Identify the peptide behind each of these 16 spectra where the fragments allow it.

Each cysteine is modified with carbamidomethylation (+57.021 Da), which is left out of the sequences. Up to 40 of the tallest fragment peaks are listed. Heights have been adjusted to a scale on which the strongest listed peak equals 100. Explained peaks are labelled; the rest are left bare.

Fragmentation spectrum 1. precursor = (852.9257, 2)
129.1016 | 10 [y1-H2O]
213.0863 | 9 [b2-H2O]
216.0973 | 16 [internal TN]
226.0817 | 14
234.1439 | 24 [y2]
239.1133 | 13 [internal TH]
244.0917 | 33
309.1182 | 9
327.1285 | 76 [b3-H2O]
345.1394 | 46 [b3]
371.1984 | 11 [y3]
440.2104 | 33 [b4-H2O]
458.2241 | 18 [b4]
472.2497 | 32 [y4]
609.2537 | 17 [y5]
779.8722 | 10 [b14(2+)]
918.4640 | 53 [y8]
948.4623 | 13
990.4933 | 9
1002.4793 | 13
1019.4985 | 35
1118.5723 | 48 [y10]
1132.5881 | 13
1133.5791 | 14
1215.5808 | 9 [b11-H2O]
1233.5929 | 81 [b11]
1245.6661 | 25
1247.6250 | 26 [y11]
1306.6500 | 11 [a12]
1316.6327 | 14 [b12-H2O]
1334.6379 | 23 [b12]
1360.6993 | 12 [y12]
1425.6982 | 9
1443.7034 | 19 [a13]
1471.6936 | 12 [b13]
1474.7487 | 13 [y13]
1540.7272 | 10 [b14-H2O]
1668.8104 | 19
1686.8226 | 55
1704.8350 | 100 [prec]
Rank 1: ETNLESLPLVDTHSK and a sodium ion in place of a proton (+21.982 Da), position not fixed by the fragments (confidence 0.90)
Species: Rattus norvegicus; Observed mass: 1703.837 Da

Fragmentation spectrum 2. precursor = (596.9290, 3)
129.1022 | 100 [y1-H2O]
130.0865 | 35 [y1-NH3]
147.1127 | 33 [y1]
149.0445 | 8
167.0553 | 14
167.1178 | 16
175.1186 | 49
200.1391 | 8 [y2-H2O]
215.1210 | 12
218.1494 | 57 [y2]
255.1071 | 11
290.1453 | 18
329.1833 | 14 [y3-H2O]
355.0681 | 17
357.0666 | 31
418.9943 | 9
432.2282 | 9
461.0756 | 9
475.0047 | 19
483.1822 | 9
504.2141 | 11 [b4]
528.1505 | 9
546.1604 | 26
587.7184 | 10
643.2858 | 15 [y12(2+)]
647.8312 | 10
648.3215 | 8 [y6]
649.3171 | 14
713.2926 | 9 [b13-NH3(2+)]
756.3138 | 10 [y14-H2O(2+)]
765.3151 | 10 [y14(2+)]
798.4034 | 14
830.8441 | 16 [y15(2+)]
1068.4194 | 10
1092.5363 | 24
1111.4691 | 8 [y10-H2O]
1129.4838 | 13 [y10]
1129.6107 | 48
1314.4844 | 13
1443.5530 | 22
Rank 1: KMEDGVGCLETAEEAK with a sodium ion in place of a proton (+21.982 Da) (unlocalised) (confidence 0.40)
Observed mass: 1787.765 Da

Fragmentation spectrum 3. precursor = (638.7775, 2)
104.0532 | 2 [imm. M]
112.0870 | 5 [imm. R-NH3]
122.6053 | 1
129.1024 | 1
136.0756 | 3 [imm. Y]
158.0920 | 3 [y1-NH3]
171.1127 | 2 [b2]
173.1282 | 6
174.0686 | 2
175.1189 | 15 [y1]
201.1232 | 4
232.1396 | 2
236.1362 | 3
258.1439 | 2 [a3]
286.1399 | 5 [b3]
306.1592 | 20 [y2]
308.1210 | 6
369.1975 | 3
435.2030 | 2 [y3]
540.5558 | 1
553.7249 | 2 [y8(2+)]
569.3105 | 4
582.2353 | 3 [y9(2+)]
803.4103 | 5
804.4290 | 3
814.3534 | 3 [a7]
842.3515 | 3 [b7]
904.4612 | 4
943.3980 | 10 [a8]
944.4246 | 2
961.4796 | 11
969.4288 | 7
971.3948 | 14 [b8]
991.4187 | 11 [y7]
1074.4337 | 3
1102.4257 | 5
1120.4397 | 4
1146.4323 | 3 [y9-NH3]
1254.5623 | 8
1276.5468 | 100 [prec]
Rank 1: LGDLYEEEMR plus a sodium ion in place of a proton (+21.982 Da), site not determined (confidence 0.90)
Species: Rattus norvegicus; Observed mass: 1275.540 Da

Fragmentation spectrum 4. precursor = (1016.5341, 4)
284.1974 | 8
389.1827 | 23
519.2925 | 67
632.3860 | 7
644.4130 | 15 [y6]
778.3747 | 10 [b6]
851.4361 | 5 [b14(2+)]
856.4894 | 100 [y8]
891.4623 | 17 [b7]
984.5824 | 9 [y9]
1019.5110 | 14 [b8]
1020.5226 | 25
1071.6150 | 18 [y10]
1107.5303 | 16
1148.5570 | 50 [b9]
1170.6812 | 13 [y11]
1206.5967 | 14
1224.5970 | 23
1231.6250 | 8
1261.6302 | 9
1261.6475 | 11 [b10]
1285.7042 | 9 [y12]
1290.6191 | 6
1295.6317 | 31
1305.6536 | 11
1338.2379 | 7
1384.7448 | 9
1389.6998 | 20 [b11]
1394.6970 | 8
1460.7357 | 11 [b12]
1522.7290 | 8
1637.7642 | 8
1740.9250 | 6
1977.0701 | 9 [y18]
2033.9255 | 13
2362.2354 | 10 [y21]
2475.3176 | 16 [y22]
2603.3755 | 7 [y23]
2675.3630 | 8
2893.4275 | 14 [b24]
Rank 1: [Delta:H(2)C(2)]-KLHDEEIQELQAQIQEQHVQIDVDVSKPDLTAALR (confidence 0.80)
Observed mass: 4062.107 Da

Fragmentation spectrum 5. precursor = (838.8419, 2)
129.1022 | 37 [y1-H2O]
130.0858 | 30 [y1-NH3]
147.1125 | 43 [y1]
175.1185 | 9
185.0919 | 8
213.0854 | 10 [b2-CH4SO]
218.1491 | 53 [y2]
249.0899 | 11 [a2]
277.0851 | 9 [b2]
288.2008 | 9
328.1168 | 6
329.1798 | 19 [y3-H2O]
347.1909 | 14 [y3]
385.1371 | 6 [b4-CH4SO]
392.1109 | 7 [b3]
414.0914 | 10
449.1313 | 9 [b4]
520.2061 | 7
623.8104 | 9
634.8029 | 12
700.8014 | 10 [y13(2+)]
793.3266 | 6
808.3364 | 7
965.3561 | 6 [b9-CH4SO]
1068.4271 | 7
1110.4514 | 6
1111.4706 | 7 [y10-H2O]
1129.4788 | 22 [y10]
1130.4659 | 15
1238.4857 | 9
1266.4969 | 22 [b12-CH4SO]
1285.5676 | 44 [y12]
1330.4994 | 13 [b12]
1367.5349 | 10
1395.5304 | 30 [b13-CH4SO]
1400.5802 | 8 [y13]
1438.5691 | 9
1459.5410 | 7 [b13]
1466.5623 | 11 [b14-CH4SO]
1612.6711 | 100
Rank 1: M[Oxidation]EDGVGCLETAEEAK and a sodium ion in place of a proton (+21.982 Da), position not fixed by the fragments (confidence 0.90)
Species: Rattus norvegicus; Observed mass: 1675.669 Da

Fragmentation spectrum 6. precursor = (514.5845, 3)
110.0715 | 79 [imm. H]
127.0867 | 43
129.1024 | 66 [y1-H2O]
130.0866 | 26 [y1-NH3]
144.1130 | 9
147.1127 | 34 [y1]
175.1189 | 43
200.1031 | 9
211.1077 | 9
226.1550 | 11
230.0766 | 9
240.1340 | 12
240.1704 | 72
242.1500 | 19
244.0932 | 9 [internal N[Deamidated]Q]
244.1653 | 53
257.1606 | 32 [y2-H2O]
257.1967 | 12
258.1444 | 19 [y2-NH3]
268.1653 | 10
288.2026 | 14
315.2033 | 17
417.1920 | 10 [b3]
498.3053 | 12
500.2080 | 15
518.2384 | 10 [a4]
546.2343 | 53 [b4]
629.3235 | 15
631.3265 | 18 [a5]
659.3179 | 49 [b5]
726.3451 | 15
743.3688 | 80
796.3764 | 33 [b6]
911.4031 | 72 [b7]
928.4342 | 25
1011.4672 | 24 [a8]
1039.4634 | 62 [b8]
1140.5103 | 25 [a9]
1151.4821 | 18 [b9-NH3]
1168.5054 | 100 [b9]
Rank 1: RMEELHN[Deamidated]QEVQK (confidence 0.95)
Mods: deamidation on N7; Molecular formula: C63H104N20O23S; Monoisotopic mass: 1540.7304 Da; Observed mass: 1540.732 Da

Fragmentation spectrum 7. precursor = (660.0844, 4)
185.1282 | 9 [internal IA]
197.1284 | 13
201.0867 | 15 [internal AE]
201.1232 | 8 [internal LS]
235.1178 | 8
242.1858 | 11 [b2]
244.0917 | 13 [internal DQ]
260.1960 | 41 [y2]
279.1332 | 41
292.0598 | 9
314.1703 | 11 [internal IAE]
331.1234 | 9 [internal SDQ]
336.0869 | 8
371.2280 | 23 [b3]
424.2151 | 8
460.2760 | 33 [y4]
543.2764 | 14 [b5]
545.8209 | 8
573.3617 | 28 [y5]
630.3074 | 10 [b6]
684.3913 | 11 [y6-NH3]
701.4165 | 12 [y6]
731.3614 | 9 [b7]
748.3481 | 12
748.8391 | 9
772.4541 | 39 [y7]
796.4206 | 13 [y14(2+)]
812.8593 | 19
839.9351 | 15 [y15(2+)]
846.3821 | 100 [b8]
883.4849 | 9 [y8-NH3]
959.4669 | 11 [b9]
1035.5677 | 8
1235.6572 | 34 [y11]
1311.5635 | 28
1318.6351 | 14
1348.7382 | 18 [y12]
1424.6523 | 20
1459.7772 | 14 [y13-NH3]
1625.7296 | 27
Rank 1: KLEGDSTDLSDQIAELQAQIAELK plus a sodium ion in place of a proton (+21.982 Da), site not determined (confidence 0.90)
Species: Rattus norvegicus; Observed mass: 2636.308 Da

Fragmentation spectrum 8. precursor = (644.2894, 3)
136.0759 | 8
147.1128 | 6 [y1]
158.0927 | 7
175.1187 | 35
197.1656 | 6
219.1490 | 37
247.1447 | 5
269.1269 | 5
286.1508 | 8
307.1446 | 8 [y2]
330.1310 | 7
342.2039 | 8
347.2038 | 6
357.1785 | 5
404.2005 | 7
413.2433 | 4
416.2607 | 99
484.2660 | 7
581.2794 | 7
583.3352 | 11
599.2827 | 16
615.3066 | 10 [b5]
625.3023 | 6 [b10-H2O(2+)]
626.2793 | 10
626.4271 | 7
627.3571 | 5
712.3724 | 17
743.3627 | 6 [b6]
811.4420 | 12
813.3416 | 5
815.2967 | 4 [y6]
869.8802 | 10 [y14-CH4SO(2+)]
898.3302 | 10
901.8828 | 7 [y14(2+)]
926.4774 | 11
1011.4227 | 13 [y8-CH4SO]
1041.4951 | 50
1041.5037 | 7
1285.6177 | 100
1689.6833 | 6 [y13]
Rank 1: KLEEDQIIM[Oxidation]EDQNCK with a sodium ion in place of a proton (+21.982 Da); the site is not settled (confidence 0.40)
Observed mass: 1929.846 Da

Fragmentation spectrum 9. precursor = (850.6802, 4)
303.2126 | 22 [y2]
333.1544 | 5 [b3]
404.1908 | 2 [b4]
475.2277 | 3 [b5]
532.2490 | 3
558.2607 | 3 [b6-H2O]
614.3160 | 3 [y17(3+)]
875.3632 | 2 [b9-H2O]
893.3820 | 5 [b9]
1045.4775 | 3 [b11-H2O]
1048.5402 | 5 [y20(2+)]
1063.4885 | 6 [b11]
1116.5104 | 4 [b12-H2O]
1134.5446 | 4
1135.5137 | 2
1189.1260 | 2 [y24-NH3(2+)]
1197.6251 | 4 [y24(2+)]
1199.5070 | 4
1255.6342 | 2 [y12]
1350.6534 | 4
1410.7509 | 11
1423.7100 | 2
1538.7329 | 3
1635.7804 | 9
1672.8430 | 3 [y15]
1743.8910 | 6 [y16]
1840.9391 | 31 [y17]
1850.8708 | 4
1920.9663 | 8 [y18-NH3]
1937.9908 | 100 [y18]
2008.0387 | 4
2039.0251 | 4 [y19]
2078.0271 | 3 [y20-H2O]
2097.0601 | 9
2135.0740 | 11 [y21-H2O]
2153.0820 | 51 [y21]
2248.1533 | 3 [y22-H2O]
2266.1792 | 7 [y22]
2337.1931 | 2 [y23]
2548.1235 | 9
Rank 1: FGQAATMEGIGAIGGTPPAFNRPAPGAEFAPN[Deamidated]KR (confidence 0.85)
Mods: deamidation on N32; Molecular formula: C151H231N43O45S; Monoisotopic mass: 3398.6830 Da; Observed mass: 3398.692 Da

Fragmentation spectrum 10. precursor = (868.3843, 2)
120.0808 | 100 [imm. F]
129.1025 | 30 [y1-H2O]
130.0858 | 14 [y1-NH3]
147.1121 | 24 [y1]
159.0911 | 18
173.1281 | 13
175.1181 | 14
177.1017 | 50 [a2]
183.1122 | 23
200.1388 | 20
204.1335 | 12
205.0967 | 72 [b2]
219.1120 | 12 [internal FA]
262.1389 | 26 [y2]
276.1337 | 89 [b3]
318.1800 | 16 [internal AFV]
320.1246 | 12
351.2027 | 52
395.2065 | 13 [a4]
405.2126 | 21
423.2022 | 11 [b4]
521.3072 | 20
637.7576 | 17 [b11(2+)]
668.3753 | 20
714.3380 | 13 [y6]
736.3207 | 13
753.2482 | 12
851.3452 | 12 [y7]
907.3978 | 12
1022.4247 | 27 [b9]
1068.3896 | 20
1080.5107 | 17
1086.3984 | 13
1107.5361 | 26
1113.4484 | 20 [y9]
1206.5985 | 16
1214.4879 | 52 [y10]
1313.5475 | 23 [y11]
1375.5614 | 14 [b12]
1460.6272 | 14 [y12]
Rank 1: GFAFVTFDDHDTVDK plus a sodium ion in place of a proton (+21.982 Da), site not determined (confidence 0.90)
Observed mass: 1734.754 Da

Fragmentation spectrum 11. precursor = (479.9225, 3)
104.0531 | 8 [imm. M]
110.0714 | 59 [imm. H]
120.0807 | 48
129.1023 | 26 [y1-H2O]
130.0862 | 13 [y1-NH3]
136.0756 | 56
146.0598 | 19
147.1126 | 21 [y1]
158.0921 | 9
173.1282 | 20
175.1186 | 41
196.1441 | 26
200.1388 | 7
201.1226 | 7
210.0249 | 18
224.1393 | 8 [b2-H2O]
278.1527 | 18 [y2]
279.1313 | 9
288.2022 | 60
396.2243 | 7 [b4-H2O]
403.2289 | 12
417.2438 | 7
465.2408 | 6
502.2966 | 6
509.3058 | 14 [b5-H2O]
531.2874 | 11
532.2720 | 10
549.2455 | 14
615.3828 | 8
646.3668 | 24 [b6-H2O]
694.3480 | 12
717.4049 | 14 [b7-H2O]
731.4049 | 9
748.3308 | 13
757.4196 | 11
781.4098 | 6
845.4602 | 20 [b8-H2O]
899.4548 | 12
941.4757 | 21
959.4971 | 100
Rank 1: QIATLHAQVTD[Dehydrated]MK (confidence 0.40) / QIATLHAQVT[Dehydrated]DMK (confidence 0.15)
Too few site-determining ions to place the modification firmly.
Observed mass: 1436.746 Da

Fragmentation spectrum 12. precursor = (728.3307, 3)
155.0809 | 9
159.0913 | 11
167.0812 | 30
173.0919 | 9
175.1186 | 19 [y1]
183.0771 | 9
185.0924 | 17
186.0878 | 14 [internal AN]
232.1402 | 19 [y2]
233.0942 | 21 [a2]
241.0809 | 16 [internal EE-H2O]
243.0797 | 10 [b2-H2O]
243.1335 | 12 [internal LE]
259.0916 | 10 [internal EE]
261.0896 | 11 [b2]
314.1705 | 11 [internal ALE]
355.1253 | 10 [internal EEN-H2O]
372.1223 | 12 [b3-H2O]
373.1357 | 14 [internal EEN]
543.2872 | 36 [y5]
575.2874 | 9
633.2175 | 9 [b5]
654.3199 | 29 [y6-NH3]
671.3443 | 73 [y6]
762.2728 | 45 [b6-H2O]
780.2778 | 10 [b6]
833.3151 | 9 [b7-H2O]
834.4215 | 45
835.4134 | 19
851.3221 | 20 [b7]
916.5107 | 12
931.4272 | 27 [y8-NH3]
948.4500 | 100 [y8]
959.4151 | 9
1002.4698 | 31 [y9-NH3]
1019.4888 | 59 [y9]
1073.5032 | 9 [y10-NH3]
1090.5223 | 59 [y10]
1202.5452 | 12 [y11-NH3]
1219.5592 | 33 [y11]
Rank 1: EMEENFALEAANYQD[Dehydrated]TIGR (confidence 0.65) / EMEENFALEAANYQDT[Dehydrated]IGR (confidence 0.20)
Too few site-determining ions to place the modification firmly.
Species: Rattus norvegicus; Observed mass: 2181.970 Da

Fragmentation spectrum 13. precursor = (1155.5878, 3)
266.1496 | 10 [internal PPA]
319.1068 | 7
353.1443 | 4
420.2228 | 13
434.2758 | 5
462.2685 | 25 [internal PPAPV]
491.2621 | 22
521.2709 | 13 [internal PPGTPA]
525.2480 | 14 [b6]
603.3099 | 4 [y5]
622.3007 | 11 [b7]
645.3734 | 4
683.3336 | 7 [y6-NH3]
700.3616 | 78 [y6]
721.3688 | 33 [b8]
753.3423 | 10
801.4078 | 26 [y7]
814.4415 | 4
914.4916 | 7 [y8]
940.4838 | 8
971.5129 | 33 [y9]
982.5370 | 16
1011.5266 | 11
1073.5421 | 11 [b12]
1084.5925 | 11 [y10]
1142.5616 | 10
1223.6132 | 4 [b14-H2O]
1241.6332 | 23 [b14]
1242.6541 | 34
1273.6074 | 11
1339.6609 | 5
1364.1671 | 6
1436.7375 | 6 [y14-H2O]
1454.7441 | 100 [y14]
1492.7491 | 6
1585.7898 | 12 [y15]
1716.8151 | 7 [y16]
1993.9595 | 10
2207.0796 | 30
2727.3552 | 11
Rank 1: GAMPPAPVPPGTPAPP[Oxidation]GPAAMMPDGTLGLTPPTTER isolated at M+1 (confidence 0.40) / GAMPPAPVPPGTPAPPGPAAM[Oxidation]MPDGTLGLTPPTTER isolated at M+1 (confidence 0.35) / GAMPPAPVPPGTPAPPGP[Oxidation]AAMMPDGTLGLTPPTTER isolated at M+1 (confidence 0.10)
Too few site-determining ions to place the modification firmly.
Observed mass: 3463.742 Da (M+1 peak)

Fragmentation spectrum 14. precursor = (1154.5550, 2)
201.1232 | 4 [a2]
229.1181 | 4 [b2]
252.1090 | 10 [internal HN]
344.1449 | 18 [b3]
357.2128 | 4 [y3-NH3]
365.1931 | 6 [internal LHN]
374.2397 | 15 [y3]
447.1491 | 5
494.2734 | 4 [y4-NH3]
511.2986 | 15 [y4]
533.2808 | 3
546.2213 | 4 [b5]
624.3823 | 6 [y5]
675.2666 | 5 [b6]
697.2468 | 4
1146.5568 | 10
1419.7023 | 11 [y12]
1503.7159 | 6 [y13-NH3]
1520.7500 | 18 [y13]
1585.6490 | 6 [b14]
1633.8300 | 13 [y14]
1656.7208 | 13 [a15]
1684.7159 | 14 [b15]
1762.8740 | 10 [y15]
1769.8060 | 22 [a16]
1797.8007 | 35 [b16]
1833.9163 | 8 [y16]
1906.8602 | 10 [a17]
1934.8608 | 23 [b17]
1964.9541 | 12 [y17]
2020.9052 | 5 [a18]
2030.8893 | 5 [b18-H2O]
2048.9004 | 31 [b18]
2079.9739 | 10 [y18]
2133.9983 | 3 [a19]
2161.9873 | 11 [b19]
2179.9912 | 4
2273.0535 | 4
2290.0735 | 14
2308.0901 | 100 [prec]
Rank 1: VEDMAELTCLNEASVLHNLK with a sodium ion in place of a proton (+21.982 Da); the site is not settled (confidence 0.90)
Observed mass: 2307.095 Da

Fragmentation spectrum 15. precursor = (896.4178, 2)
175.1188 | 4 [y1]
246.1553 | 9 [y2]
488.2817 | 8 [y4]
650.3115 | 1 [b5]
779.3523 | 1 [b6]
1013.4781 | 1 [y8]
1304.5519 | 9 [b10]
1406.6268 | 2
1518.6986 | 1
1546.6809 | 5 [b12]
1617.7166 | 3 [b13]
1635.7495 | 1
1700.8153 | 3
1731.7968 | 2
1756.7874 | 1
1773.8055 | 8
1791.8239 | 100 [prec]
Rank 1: KQELEEICHDLEAR, carrying a sodium ion in place of a proton (+21.982 Da) at an undetermined site (confidence 0.40)
Observed mass: 1790.821 Da

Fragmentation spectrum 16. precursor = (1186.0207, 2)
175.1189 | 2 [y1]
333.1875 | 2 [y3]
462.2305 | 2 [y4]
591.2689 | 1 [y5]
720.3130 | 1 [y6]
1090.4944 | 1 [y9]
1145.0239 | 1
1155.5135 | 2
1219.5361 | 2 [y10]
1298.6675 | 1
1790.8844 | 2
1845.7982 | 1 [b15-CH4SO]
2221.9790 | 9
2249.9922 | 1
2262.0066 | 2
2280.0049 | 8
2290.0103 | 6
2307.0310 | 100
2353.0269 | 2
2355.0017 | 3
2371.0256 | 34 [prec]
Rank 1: M[Oxidation]QQNIQELEEQLEEEESAR, carrying a sodium ion in place of a proton (+21.982 Da) at an undetermined site (confidence 0.40)
Observed mass: 2370.027 Da

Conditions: The sample analysed here came from Rattus norvegicus. Protein cleavage by trypsin. The peptides were measured on Q Exactive. Fragment peaks have been charge-reduced to 1+ wherever their charge could be determined.